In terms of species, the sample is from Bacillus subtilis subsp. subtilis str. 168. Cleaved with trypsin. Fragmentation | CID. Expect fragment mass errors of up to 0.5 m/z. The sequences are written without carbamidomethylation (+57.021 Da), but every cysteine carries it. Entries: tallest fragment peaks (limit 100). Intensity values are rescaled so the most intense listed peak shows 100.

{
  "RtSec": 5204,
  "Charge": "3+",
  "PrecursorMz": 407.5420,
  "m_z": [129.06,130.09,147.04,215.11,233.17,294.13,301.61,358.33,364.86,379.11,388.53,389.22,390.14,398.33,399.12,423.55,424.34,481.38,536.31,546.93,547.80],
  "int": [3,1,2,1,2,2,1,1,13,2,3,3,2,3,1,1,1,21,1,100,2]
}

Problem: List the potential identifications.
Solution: GAMDMIRALDK [99%]

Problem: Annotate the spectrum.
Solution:
ion	m/z
y(1)	147.04
y(8)(2+)	481.38
y(9)(2+)	546.93
y(9)(3+)	364.86

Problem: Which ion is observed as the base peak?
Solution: The annotation at m/z 546.93 is y(9)(2+), which stands for the last 9 residues (MDMIRALDK), charge 2+.

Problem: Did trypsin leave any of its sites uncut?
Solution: 1 missed, following R7.

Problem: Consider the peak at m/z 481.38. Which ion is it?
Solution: The m/z 481.38 peak is y(8)(2+), meaning the last 8 residues (DMIRALDK), charge 2+.

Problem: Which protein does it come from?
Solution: Protein IolH (iolH, P42418), residues 157 to 167.